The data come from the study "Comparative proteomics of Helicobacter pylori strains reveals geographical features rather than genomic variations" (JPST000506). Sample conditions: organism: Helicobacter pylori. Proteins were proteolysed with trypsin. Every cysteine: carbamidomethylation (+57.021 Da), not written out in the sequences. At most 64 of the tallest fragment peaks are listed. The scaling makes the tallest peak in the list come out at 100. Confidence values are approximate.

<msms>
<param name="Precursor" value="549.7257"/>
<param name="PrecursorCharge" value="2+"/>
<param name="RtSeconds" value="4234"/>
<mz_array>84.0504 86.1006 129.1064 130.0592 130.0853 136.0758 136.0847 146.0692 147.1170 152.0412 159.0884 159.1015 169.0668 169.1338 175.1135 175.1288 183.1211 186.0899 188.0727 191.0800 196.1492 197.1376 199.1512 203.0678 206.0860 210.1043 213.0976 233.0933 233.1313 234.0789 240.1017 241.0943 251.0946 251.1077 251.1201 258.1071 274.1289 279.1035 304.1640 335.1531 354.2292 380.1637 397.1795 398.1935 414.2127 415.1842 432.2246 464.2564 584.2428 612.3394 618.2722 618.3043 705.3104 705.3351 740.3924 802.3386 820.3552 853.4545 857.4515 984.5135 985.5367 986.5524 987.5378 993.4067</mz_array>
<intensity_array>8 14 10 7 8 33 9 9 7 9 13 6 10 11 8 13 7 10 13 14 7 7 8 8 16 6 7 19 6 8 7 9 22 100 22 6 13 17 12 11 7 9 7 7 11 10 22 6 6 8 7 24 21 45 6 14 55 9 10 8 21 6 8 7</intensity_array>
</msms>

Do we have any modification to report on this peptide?
Modifications to report: none.

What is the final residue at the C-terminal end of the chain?
Arginine, i.e. R.

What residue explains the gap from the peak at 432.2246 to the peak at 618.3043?
The gap equals 186.0797 and corresponds to tryptophan (W), which has a residue mass of 186.0793.

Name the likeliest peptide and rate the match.
DYDSWQER
Posterior probability: 99%

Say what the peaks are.
Imm-Y 136.0758 | a2 251.1077 | b2 279.1035 | y2 304.1640 | y3-H2O 414.2127 | y3 432.2246 | y4 618.3043 | y5 705.3351 | y6 820.3552

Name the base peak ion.
The peak at m/z 251.1077 is assigned to a2, which represents the first 2 residues (DY), charge 1+, minus CO.

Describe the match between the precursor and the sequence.
Taking 549.7280 as the calculated m/z, the error equals -4.1 ppm.

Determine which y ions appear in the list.
y2, y3, y4, y5 and y6.

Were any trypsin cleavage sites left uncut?
No.